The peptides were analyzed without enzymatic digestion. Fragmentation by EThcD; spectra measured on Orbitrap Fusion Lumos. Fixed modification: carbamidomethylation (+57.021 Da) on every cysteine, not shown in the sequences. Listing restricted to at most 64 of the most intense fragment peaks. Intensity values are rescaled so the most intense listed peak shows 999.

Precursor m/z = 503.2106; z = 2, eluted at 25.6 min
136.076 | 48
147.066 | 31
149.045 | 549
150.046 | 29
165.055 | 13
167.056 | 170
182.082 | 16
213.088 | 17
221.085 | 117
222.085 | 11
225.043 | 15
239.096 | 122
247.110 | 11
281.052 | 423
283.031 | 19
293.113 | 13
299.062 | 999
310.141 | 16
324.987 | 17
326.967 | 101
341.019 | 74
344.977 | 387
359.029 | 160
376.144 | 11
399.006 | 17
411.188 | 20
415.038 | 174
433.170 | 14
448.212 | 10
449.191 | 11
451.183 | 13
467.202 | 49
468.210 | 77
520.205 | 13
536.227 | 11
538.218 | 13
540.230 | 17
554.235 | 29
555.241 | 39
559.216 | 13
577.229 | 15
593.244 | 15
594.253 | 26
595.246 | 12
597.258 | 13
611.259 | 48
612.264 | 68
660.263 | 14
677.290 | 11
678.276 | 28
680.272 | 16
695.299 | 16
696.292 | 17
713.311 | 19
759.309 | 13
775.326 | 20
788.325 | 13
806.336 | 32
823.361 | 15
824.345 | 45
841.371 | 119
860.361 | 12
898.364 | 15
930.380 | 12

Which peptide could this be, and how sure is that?
ETYGSGTQY, 99%

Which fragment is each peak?
136.076 imm. Y, 182.082 y_1+, 213.088 b_2-H2O+, 293.113 y_2-NH3+, 310.141 y_2+, 411.188 y_3+, 433.170 b_4-H2O+, 451.183 b_4+, 467.202 c_4-H+, 468.210 y_4+, 520.205 b_5-H2O+, 538.218 b_5+, 540.230 z_5+H+, 554.235 c_5-H+, 555.241 y_5+, 577.229 b_6-H2O+, 594.253 y_6-H2O+, 611.259 c_6-H+, 612.264 y_6+, 678.276 b_7-H2O+, 713.311 c_7+, 759.309 z_7+, 775.326 y_7+, 806.336 b_8-H2O+, 824.345 b_8+, 841.371 c_8+, 860.361 z_8+